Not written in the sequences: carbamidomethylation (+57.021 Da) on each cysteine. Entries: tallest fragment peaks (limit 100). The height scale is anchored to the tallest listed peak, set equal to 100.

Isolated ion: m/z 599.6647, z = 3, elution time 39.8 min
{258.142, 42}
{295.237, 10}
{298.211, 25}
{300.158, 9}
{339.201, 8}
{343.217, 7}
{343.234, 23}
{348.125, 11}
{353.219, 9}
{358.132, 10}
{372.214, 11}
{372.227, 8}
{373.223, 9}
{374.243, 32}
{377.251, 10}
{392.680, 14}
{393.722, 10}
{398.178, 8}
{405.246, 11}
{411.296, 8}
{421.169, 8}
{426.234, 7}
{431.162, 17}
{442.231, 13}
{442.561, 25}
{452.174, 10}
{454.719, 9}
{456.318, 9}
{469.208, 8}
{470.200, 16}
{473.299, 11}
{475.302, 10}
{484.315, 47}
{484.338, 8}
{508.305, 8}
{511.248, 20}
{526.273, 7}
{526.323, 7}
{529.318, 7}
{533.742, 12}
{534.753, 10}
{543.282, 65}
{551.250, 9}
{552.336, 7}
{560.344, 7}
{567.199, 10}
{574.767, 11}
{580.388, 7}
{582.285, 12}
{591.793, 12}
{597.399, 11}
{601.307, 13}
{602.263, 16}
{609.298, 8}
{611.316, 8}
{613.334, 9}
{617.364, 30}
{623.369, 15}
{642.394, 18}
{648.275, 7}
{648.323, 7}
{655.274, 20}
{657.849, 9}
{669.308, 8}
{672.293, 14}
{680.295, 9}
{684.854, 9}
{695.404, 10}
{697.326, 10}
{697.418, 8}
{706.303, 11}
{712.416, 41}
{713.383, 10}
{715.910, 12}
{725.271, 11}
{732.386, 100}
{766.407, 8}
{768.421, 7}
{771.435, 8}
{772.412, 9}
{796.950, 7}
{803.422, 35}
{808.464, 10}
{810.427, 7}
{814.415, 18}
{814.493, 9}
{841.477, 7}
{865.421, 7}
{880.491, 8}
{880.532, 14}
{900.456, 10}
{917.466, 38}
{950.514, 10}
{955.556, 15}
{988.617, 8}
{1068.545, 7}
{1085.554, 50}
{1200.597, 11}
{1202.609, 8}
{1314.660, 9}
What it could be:
1. SVAIILDPANADGSVGAVK, 99%
Monoisotopic mass: 1795.9680 Da; Backbone bonds with an ion: 10 of 18; Organism: Brucella abortus; Measured neutral mass: 1795.972 Da; Order not fixed by the main ion series: S1-A3, P8-A9, S14-V15, G16-K19
Annotation:
y4: 374.243
y6: 560.344
y7: 617.364
y8: 732.386
y9: 803.422
y10: 917.466
y12: 1085.554
y12 2+: 543.282
y13: 1200.597
b3: 258.142
b5: 484.315
b6: 597.399
b7: 712.416
y10-NH3: 900.456
y12-NH3: 1068.545
y13-H2O 2+: 591.793
y14-H2O 2+: 648.323
y17-H2O 2+: 796.950
b4-H2O: 353.219
a5: 456.318
int. AII: 298.211
int. AIIL: 411.296

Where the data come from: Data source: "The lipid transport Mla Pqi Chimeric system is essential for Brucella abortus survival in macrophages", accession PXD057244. Taxonomy: Brucella abortus. Sample details: material: cell lysate; extract: Strep-tag affinity pull-down of MpcA (MagStrep XT beads). The sample was digested using trypsin. MS instrument: timsTOF Pro.